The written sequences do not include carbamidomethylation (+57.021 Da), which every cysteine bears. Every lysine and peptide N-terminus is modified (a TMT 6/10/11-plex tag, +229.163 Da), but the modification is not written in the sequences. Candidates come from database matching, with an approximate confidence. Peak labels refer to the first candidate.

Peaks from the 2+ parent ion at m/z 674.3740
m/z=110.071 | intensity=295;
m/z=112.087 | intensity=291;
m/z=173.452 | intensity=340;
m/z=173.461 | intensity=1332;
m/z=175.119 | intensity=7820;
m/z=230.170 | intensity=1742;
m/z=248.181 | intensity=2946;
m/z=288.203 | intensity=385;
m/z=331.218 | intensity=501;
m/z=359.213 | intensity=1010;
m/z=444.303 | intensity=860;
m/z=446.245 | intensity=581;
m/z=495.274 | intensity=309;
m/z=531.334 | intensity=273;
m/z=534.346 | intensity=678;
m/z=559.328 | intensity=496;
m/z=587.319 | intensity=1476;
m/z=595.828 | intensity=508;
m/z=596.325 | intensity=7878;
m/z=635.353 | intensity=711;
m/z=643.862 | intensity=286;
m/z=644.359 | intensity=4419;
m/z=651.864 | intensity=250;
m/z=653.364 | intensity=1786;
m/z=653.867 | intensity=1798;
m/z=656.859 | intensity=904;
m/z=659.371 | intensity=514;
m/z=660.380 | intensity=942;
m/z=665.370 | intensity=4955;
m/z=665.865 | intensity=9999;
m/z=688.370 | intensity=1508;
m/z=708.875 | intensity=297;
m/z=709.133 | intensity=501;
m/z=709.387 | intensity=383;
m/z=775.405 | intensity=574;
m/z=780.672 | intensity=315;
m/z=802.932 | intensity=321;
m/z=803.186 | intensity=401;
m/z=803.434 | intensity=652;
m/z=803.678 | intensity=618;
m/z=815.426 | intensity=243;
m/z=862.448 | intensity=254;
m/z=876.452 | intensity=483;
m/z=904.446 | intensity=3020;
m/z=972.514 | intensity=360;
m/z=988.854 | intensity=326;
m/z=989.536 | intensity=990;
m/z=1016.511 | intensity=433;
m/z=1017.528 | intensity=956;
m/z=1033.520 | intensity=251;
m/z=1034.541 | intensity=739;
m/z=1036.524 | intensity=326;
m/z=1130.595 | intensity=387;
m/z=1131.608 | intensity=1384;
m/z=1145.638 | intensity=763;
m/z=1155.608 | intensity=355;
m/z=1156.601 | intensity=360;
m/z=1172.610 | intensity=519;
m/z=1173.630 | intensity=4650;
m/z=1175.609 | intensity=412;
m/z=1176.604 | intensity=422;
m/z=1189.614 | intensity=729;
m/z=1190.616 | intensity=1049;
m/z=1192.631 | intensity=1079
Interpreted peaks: 112.087 R-NH3 immonium; 175.119 y(1); 230.170 tag ion; 331.218 y(2); 359.213 b(1); 444.303 y(3); 446.245 b(2); 495.274 y(8)²⁺; 531.334 a(3); 559.328 b(3); 587.319 b(8)²⁺; 660.380 y(5); 665.370 parent-H2O²⁺; 665.865 parent-NH3²⁺; 688.370 b(4); 775.405 b(5); 876.452 a(6); 904.446 b(6); 972.514 y(8)-NH3; 989.536 y(8); 1017.528 b(7); 1145.638 a(8); 1156.601 b(8)-NH3; 1173.630 b(8)
Best candidate: ESIESEIRR, probability 99%
Modifications: only the fixed ones | Monoisotopic mass: 1346.7357 Da | Explained intensity: 55% | Species: Homo sapiens | Measured neutral mass: 1346.733 Da

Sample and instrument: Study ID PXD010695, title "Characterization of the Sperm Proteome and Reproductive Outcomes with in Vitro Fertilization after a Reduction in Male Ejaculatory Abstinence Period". The biological source of the sample is Homo sapiens. Digestion: trypsin. MS/MS on Orbitrap Fusion, fragmentation by HCD.